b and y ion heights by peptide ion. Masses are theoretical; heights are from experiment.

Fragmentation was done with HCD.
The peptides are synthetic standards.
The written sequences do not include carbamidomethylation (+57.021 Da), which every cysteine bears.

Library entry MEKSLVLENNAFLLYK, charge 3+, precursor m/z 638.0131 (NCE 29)
147.113, 1000 "y1"
310.176, 678 "y2"
423.260, 261 "y3"
536.344, 379 "y4"
683.413, 732 "y5"
688.370, 922 "b6"
754.450, 625 "y6"
762.427, 132 "y13^2"
801.454, 430 "b7"
868.493, 436 "y7"
930.496, 170 "b8"
982.536, 593 "y8"
1111.578, 340 "y9"
1224.662, 125 "y10"

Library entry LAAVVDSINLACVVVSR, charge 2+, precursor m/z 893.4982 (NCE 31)
175.119, 120 "y1"
185.128, 326 "b2"
256.166, 755 "b3"
262.151, 170 "y2"
355.234, 519 "b4"
361.219, 194 "y3"
454.302, 70 "b5"
460.288, 130 "y4"
559.356, 78 "y5"
569.329, 61 "b6"
656.361, 55 "b7"
719.387, 232 "y6"
769.445, 55 "b8"
790.424, 541 "y7"
903.508, 250 "y8"
1017.551, 1000 "y9"
1130.635, 334 "y10"
1217.667, 463 "y11"
1332.694, 873 "y12"
1431.762, 800 "y13"

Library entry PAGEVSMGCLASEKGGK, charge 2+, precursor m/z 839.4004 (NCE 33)
169.097, 323 "b2"
204.134, 30 "y2"
226.119, 338 "b3"
261.156, 327 "y3"
355.161, 1000 "b4"
389.251, 289 "y4"
454.230, 313 "b5"
518.293, 120 "y5"
541.262, 129 "b6"
605.325, 295 "y6"
662.323, 28 "y13^2"
672.302, 31 "b7"
676.362, 288 "y7"
726.845, 21 "y14^2"
755.355, 143 "y15^2"
789.446, 114 "y8"
790.874, 75 "y16^2"
889.354, 37 "b9"
949.477, 160 "y9"
1006.499, 607 "y10"
1137.539, 305 "y11"
1224.571, 914 "y12"
1323.640, 332 "y13"
1509.704, 127 "y15"

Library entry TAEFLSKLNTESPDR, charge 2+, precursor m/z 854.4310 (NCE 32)
173.092, 437 "b2"
175.119, 759 "y1"
302.135, 740 "b3"
387.199, 81 "y3"
449.203, 476 "b4"
474.231, 369 "y4"
573.791, 210 "y10^2"
603.273, 129 "y5"
630.333, 83 "y11^2"
649.319, 90 "b6"
703.867, 368 "y12^2"
704.321, 259 "y6"
768.389, 324 "y13^2"
803.907, 136 "y14^2"
818.364, 682 "y7"
890.498, 184 "b8"
931.448, 879 "y8"
1059.543, 416 "y9"
1146.575, 1000 "y10"
1259.659, 437 "y11"
1406.727, 182 "y12"

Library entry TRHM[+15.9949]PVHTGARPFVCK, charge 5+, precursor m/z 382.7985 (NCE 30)
147.113, 150 "y1"
198.111, 274 "b3^2"
258.156, 265 "b2"
271.629, 211 "b4^2"
277.144, 84 "y4^2"
292.482, 69 "b7^3"
307.143, 274 "y2"
345.852, 92 "y9^3"
369.689, 220 "b6^2"
391.538, 186 "y10^3"
395.215, 811 "b3"
403.721, 102 "y6^2"
406.212, 176 "y3"
438.219, 153 "b7^2"
439.239, 149 "y7^2"
456.912, 571 "y12^3"
467.750, 1000 "y8^2"
502.258, 86 "b13^3"
518.274, 663 "y9^2"
535.281, 79 "b14^3"
542.250, 142 "b4"
586.803, 382 "y10^2"
650.333, 90 "y5"
738.372, 117 "b6"

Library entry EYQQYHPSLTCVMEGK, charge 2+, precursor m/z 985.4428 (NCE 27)
147.113, 51 "y1"
204.134, 354 "y2"
333.177, 199 "y3"
421.172, 90 "b3"
464.217, 215 "y4"
549.230, 123 "b4"
563.286, 77 "y5"
629.800, 56 "y11^2"
704.304, 52 "b11^2"
712.294, 141 "b5"
723.316, 55 "y6"
775.361, 69 "y13^2"
824.364, 98 "y7"
839.390, 124 "y14^2"
849.353, 490 "b6"
920.921, 76 "y15^2"
1024.480, 96 "y9"
1121.533, 1000 "y10"
1146.521, 71 "b9"
1247.569, 47 "b10"
1258.592, 326 "y11"
1407.600, 38 "b11"
1421.655, 97 "y12"
1506.668, 102 "b12"
1637.709, 145 "b13"
1766.751, 108 "b14"
1823.773, 33 "b15"

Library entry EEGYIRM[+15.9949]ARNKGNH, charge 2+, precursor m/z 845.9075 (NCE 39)
156.077, 1000 "y1"
259.092, 288 "b2"
270.120, 141 "y2"
316.114, 385 "b3"
327.141, 256 "y3"
455.236, 146 "y4"
479.177, 180 "b4"
569.279, 88 "y5"
688.354, 531 "y11^2"
725.380, 153 "y6"
748.362, 181 "b6"
796.417, 442 "y7"

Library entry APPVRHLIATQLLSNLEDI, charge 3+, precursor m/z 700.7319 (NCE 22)
132.102, 176 "y1"
169.097, 15 "b2"
247.129, 466 "y2"
376.171, 63 "y3"
442.777, 15 "b8^2"
489.255, 25 "y4"
528.819, 32 "b10^2"
592.849, 78 "b11^2"
649.391, 315 "b12^2"
690.330, 61 "y6"
705.933, 464 "b13^2"
749.449, 182 "b14^2"
803.415, 22 "y7"
806.470, 429 "b15^2"
863.012, 574 "b16^2"
884.547, 21 "b8"
927.533, 1000 "b17^2"
985.047, 698 "b18^2"
1056.631, 63 "b10"

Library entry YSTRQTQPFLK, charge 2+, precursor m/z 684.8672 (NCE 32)
147.113, 384 "y1"
251.103, 37 "b2"
260.197, 363 "y2"
369.182, 21 "b6^2"
407.265, 46 "y3"
433.212, 275 "b7^2"
481.738, 203 "b8^2"
504.318, 513 "y4"
508.251, 52 "b4"
555.272, 102 "b9^2"
559.819, 25 "y9^2"
611.814, 29 "b10^2"
632.377, 12 "y5"
636.310, 34 "b5"
733.424, 11 "y6"
737.358, 112 "b6"
861.483, 27 "y7"
865.416, 1000 "b7"
962.469, 17 "b8"
1109.537, 476 "b9"
1118.632, 16 "y9"
1222.621, 303 "b10"

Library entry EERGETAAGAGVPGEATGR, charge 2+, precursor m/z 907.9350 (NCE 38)
175.119, 509 "y1"
404.225, 433 "y4"
415.194, 341 "b3"
451.204, 180 "b9^2"
687.342, 773 "y7"
778.892, 393 "y17^2"
843.414, 1000 "y18^2"
843.432, 1000 "y9"
971.490, 557 "y11"
1029.460, 360 "b11"
1042.528, 362 "y12"
1113.565, 189 "y13"
1128.528, 444 "b12"
1214.612, 317 "y14"
1400.676, 297 "y16"
1411.645, 278 "b15"